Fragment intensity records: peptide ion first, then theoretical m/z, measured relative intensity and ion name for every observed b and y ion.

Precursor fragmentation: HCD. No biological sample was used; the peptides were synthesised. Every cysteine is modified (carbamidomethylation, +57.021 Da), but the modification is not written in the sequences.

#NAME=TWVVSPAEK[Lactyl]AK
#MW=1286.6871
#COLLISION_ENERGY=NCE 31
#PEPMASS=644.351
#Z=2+
        mz         RA annotation
   147.113         20         y1
   218.150          7         y2
   288.134        100         b2
   387.203         35         b3
   401.719          1       y7²⁺
   418.266         18         y3
   486.271          5         b4
   547.309          4         y4
   573.303          1         b5
   618.346          3         y5
   715.398         26         y6
   741.393          2         b7
   802.430         39         y7
   901.499         39         y8
  1000.567         45         y9
  1141.589          7        b10

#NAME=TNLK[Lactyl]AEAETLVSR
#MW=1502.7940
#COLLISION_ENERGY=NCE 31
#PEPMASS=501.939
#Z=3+
        mz         RA annotation
   175.119         95         y1
   216.098         36         b2
   237.655          4       y4²⁺
   262.151         60         y2
   265.153          7       b4²⁺
   288.179          4       y5²⁺
   300.671          4       b5²⁺
   329.182         41         b3
   361.219        100         y3
   388.219         11       y7²⁺
   452.740          3       y8²⁺
   474.303         53         y4
   488.259          7       y9²⁺
   529.298         30         b4
   575.351         77         y5
   600.335         19         b5
   621.832          5      b11²⁺
   704.394         42         y6
   729.378         15         b6
   775.431         47         y7
   800.415         18         b7
   929.457         11         b8
   975.511          2         y9

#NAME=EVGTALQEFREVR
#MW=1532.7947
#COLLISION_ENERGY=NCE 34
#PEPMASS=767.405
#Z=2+
        mz         RA annotation
   175.119        100         y1
   229.118         21         b2
   274.187         12         y2
   286.140         50         b3
   387.187         21         b4
   403.230         15         y3
   458.225         64         b5
   571.309         25         b6
   963.501         52         y7
  1076.585         15         y8

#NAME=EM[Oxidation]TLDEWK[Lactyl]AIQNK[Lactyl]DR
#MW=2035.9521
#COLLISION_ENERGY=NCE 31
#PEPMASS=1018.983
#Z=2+
        mz         RA annotation
   175.119         22         y1
   277.085         23         b2
   290.146         22         y2
   378.133         20         b3
   490.262         11         y3
   491.217         15         b4
   604.305         40         y4
   606.244          6         b5
   651.844          2       y9²⁺
   732.363         83         y5
   735.287         14         b6
   830.420          2      y12²⁺
   845.448         64         y6
   880.944          2      y13²⁺
   916.485        100         y7
   921.366          6         b7
   931.927          1      b14²⁺
   954.462          2      y14²⁺
  1116.601         73         y8
  1121.482         10         b8
  1192.519          4         b9
  1302.680         39         y9
  1305.603          1        b10
  1431.723         10        y10
  1546.750         30        y11
  1659.834          6        y12
  1747.821          1        b13
  1760.881          7        y13